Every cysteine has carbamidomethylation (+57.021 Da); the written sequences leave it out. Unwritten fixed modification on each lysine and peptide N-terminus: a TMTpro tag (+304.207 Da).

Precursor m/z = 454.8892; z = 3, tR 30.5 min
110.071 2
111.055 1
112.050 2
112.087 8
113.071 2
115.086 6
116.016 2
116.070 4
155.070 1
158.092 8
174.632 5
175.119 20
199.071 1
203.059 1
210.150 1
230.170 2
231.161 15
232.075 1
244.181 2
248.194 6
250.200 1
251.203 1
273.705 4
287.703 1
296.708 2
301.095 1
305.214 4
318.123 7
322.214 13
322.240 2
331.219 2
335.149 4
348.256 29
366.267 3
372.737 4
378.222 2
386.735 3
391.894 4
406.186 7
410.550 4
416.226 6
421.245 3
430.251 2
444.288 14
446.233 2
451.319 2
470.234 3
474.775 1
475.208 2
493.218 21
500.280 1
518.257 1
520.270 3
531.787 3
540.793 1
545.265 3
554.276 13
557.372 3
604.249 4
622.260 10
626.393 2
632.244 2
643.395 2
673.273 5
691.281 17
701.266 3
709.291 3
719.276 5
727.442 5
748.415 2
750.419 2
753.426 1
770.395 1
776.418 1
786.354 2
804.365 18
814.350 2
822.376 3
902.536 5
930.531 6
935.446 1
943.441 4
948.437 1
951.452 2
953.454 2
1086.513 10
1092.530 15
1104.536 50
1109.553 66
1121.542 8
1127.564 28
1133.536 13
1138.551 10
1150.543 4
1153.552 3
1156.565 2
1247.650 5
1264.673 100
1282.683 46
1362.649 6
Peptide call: RLS(ph)ESACR
Posterior probability: 0.99
Formula: C45[13C]7H93N16[15N]2O20PS
Monoisotopic mass: 1361.6447 Da
Share of listed intensity explained: 24%
Protein match: Son of sevenless homolog 1 (Drosophila) (Sos1, A6H9Q3)
Location: 399-406
Measured neutral mass: 1361.646 Da
What each peak is: 175.119 is y1; 335.149 is y2; 406.186 is y3; 493.218 is y4; 622.260 is y5; 231.161 is b1^2; 287.703 is b2^2; 158.092 is y1-NH3; 318.123 is y2-NH3; 475.208 is y4-H2O; 604.249 is y5-H2O; 691.281 is y6-H3PO4; 804.365 is y7-H3PO4; 557.372 is b2-NH3; 322.214 is b3-H3PO4^2; 386.735 is b4-H3PO4^2; 430.251 is b5-H3PO4^2; 470.234 is b5-H2O^2; 930.531 is b6-H3PO4; 1362.649 is precursor; 112.087 is imm. R-NH3; 305.214 is whole tag

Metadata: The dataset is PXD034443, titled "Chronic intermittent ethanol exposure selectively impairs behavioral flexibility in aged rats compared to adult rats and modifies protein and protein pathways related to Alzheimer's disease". Origin (species): Rattus norvegicus. Sample conditions: material: hippocampus; time: aged (70 weeks old at start); extract: phosphopeptide enrichment; tmt mix: ethanol gavage and water gavage rats; fraction: 5. Cleaved with trypsin. These spectra were measured on Q Exactive HF.